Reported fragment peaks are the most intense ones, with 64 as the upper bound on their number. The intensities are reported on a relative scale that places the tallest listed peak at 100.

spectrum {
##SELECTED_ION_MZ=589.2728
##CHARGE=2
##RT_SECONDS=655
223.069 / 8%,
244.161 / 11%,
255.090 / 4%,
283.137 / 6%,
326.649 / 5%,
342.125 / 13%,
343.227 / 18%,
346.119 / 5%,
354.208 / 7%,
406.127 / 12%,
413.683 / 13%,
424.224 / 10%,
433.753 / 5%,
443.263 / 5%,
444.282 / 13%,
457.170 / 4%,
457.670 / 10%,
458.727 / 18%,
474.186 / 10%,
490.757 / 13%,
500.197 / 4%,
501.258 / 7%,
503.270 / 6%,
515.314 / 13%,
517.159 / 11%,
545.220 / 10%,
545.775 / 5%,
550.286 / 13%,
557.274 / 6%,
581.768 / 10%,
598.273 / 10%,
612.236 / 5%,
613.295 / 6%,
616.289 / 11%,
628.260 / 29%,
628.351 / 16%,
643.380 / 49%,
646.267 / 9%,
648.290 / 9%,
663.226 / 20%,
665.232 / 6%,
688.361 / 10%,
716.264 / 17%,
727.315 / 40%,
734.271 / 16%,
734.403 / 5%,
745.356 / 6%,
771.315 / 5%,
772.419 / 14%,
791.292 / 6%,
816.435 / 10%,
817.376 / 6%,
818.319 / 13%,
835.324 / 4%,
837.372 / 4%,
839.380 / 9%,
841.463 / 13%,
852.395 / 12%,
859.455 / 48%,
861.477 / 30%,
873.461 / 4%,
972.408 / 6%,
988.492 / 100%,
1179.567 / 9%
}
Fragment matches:
244.161,y2
406.127,b3
444.282,y4
474.186,ESEQ internal
515.314,y5
517.159,b4-H2O
557.274,precursor-CH4SO²⁺
643.380,y6
663.226,b5
716.264,b6-H2O
734.271,b6
771.315,b7-CH4SO
772.419,y7
835.324,b7
859.455,y8
988.492,y9
Rank 1: [Acetyl]-M[Oxidation]ESEQATVPK, secure, 99%
Modified residues: acetylation on the N-terminus and oxidation on M1
Monoisotopic mass: 1176.5333 Da
Intensity explained: 42%
Cleavages seen: 8 of 9
Observed mass: 1176.531 Da
Order not shown by the fragments: P9-K10

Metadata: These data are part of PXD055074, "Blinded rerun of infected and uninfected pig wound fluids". The material is from Sus scrofa domesticus. Digestion protease: trypsin. Mass spectrometer used: timsTOF HT.